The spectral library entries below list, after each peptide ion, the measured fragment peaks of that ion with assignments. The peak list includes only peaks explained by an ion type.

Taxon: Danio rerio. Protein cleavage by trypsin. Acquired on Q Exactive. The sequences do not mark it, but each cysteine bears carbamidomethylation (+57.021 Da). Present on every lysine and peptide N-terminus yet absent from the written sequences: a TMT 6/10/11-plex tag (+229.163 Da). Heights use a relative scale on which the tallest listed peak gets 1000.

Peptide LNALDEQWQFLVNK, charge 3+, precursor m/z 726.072
120.081|280 (imm F)
159.092|1000 (imm W)
230.171|565 (whole tag)
376.276|216 (y1)
490.320|873 (y2)
528.335|320 (b3)
589.389|575 (y3)
641.419|233 (b4)
756.446|789 (b5)
1013.546|736 (b7)
Confidence in the match: secure

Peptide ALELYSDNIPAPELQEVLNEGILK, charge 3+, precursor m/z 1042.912
227.103|760 (internal PE)
230.171|605 (whole tag)
376.277|692 (y1)
414.291|191 (b2)
489.362|781 (y2)
543.336|693 (b3)
656.421|695 (b4)
659.468|318 (y4)
819.480|670 (b5)
902.555|530 (y6)
1015.633|208 (y7)
1021.544|668 (b7)
1135.591|1000 (b8)
1248.668|739 (b9)
Confidence in the match: secure

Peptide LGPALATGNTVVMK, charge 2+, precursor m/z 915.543
230.170|1000 (whole tag)
315.259|75 (a1)
343.254|299 (b1)
376.276|274 (y1)
400.276|217 (b2)
507.317|238 (y2)
540.372|75 (a4)
568.367|279 (b4)
606.384|248 (y3)
653.454|69 (a5)
681.449|241 (b5)
752.485|87 (b6)
1078.609|83 (y8)
1487.836|65 (y13)
Confidence in the match: secure